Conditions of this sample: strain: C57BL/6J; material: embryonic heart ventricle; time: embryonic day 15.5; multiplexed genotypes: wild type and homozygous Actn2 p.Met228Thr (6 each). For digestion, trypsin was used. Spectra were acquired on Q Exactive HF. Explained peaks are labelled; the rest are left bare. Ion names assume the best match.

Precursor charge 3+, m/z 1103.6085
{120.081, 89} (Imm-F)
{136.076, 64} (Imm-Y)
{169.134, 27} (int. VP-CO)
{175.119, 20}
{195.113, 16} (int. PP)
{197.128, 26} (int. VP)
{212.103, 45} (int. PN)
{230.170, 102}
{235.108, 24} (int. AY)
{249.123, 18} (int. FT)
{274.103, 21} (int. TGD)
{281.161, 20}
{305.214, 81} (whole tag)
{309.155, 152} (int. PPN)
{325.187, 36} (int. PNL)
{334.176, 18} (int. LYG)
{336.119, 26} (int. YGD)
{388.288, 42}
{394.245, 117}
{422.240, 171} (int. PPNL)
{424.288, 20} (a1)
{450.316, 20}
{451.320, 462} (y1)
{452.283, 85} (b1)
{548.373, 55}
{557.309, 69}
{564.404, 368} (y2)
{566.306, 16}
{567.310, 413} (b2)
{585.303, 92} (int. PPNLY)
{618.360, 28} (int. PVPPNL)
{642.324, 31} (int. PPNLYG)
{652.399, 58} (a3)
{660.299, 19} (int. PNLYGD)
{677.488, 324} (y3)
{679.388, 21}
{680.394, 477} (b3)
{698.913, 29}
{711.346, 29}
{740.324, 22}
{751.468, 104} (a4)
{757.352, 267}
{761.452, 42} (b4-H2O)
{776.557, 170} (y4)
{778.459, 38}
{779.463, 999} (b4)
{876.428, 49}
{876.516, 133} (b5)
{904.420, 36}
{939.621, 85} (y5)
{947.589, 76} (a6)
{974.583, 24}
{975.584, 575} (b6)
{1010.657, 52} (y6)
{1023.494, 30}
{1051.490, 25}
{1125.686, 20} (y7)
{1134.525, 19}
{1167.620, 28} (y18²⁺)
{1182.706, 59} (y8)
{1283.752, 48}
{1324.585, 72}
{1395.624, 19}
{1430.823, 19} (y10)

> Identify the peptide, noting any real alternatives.
(tmtpro)-FDLVPVPPNLYGDFFTGDAYVILK(tmtpro) 0.99

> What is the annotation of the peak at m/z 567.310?
The ion observed at m/z 567.310 is b2. It represents the first 2 residues (FD), charge 1+.

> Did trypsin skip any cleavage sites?
None present.

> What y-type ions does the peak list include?
y1, y2, y3, y4, y5, y6, y7, y8, y10 and y18.